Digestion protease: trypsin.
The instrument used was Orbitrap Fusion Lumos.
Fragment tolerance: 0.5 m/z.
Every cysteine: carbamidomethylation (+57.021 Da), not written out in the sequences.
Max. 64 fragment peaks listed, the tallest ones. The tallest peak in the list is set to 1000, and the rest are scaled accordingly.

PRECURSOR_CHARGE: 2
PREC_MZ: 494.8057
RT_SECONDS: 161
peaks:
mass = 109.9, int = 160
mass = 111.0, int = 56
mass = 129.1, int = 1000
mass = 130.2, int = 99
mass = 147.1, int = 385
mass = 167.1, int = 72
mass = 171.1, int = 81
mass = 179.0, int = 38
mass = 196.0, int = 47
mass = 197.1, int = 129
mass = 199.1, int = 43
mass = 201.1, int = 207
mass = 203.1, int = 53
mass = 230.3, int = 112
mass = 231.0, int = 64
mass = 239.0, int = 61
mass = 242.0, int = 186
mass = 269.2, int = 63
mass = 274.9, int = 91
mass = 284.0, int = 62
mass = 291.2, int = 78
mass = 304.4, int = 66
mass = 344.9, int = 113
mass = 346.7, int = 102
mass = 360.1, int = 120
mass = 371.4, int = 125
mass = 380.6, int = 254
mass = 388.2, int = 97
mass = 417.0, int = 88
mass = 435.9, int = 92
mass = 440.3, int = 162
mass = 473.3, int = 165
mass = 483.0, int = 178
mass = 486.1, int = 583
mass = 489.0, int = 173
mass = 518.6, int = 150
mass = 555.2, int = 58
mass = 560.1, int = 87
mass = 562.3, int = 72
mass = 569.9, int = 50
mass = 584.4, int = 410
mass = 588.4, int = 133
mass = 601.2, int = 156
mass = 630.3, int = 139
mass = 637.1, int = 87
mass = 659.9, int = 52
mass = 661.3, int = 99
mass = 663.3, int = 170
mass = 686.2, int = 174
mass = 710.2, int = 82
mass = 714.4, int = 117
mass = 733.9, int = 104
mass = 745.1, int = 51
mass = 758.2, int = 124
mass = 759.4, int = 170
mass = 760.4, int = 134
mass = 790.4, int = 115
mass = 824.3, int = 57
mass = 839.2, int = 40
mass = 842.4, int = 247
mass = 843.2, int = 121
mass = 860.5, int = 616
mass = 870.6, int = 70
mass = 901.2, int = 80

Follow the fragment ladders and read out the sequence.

With a charge of 2+, the precursor at m/z 494.8057 amounts to 987.597 Da as a neutral molecule.

y ions: C-terminus first, starting mass water plus a proton (19.018):
y1 147.1: +128.1 = K/Q
y2 274.9: +127.8 = K/Q
y3 388.2: +113.3 = L/I
y5 630.3: +242.1 = a gap (could be E + L/I, or K/Q + N, in either order)
y6 759.4: +129.1 = E
y7 860.5: +101.1 = T
Remainder from the last y ion to MH+: 128.1 = K/Q

b series, read from the N-terminus, starting from a proton (1.007):
b2 230.3: +229.3 = a gap (could be D + N, or K/Q + T, in either order)
b 601.2: +370.9 = a gap, not read here
b 714.4: +113.2 = L/I
b 842.4: +128.0 = K/Q
Gap from the last b ion to MH+ - H2O: 128.2 = K/Q

These singly charged ions give only part of the sequence: (K/Q)TE[gap 242.1]L(K/Q)(K/Q). Leu and Ile weigh the same, so both are written L.

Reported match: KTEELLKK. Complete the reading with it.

EL accounts for the 242.1 gap (calc. 242.127).
Calculated mass 987.596 Da; observed 987.597 Da.

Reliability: 98%
Ion assignments: y1-H2O at 129.1; y1 at 147.1; b2 at 230.3; y2 at 274.9; y3 at 388.2; parent-H2O++ at 486.1; b5 at 601.2; y5 at 630.3; b6 at 714.4; y6 at 759.4; b7 at 842.4; b7 13C at 843.2; y7 at 860.5